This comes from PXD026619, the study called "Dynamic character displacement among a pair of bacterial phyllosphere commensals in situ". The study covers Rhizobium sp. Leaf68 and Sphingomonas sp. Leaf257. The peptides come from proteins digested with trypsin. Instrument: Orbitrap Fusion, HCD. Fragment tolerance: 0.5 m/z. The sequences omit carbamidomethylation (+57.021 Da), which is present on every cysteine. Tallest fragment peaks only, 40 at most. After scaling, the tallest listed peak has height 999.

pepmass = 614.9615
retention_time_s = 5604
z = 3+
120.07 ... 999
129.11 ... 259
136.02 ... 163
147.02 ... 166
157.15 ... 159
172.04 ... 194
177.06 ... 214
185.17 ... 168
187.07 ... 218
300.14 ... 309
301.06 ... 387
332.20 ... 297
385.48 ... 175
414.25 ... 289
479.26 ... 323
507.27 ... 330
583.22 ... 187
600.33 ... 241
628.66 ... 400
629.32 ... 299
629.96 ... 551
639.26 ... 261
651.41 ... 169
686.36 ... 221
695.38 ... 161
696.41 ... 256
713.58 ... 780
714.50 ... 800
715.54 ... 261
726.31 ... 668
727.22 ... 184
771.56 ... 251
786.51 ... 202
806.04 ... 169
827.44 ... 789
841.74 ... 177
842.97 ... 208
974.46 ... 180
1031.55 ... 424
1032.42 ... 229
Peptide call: NGELGELVGFTSCFGQK
Match probability: 99%
Elemental formula: C80H123N21O27S
Calculated monoisotopic mass: 1841.8618 Da
Error: +0.5 ppm
Cleavages seen: 12 of 16
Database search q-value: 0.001
Residues whose order the peaks leave open: N1-G2, G5-E6, L7-V8, G15-Q16
Assignments:
* 120.07 = imm F
* 129.11 = y_1-H2O
* 147.02 = y_1
* 172.04 = b_2
* 301.06 = b_3
* 332.20 = y_3
* 414.25 = b_4
* 479.26 = y_4
* 507.27 = y_9-H2O++
* 583.22 = b_6-NH3
* 600.33 = b_6
* 639.26 = y_5
* 695.38 = b_7-H2O
* 696.41 = b_7-NH3
* 726.31 = y_6
* 727.22 = y_6 isotope
* 827.44 = y_7
* 974.46 = y_8
* 1031.55 = y_9
* 1032.42 = y_9 isotope